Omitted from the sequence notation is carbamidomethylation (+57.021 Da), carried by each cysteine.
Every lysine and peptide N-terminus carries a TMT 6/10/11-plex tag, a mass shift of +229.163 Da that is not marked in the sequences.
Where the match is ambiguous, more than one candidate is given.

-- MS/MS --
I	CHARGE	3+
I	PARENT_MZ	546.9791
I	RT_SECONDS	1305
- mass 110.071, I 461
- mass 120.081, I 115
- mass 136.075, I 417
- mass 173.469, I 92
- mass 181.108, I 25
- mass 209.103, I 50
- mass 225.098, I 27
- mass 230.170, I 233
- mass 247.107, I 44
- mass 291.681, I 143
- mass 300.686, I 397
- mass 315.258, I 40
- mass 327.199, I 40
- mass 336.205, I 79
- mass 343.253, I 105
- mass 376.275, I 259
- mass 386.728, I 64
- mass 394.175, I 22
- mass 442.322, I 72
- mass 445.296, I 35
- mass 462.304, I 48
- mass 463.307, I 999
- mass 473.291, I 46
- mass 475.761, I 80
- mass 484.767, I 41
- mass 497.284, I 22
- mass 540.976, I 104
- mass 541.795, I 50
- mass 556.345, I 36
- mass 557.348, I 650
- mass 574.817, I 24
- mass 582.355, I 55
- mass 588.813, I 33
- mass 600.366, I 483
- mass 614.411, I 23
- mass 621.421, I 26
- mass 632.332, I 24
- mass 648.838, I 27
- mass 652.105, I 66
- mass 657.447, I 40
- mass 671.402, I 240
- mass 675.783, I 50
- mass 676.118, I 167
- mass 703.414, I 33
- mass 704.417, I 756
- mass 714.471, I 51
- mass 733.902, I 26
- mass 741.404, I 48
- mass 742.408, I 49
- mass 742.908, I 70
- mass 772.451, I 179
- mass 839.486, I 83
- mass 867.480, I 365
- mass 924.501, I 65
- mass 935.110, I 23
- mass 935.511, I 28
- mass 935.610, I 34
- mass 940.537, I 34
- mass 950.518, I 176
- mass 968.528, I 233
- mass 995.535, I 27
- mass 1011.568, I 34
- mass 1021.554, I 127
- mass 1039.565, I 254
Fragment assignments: 463.307 (y2); 704.417 (b4); 557.348 (b3); 600.366 (y3); 110.071 (imm. H); 136.075 (imm. Y); 300.686 (y3(2+)); 867.480 (b5); 376.275 (y1); 1039.565 (b7); 671.402 (y4); 968.528 (b6); 230.170 (cleaved tag); 772.451 (y5); 950.518 (b6-H2O); 291.681 (y3-H2O(2+)); 1021.554 (b7-H2O); 120.081 (imm. F); 343.253 (b1); 540.976 (parent-H2O(3+)); 839.486 (a5); 336.205 (y4(2+)); 442.322 (b2); 386.728 (y5(2+)); 582.355 (y3-H2O); 541.795 (y7(2+)); 209.103 (internal AH); 315.258 (a1); 327.199 (y4-H2O(2+)); 445.296 (y2-H2O); 940.537 (a6); 1011.568 (a7); 588.813 (b8(2+)); 935.511 (y6); 648.838 (y9(2+)); 225.098 (internal HS); 181.108 (internal AH-CO); 632.332 (b9(2+))
Possible identities:
#1 IVDFYTAHSK [confident, 99%]
Modifications: only the fixed ones; Chemical formula: C71[13C]8H121N15[15N]2O20; Calculated monoisotopic mass: 1637.9183 Da; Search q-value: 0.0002; Protein: RNA recognition motif-containing protein (CTHT_0044440, G0S940); Residues: 194-203; Observed mass: 1637.915 Da; Order not fixed by the main ion series: none

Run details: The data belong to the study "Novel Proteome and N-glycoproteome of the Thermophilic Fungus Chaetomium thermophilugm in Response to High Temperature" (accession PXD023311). Species: Thermochaetoides thermophila. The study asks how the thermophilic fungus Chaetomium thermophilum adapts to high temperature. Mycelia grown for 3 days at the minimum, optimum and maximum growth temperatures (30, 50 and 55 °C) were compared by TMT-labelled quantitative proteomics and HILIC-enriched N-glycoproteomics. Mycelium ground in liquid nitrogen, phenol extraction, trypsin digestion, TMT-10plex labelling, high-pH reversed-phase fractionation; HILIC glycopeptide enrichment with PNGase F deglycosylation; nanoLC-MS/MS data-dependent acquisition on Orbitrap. Conditions of this sample: strain: CGMCC 3.17990; material: mycelium; medium: CCM medium; time: 3 days growth; temperature: 30, 50 and 55 °C mixed in one TMT set; fraction: 15. For digestion, trypsin was used. The instrument was Q Exactive Plus, and the fragmentation method was HCD.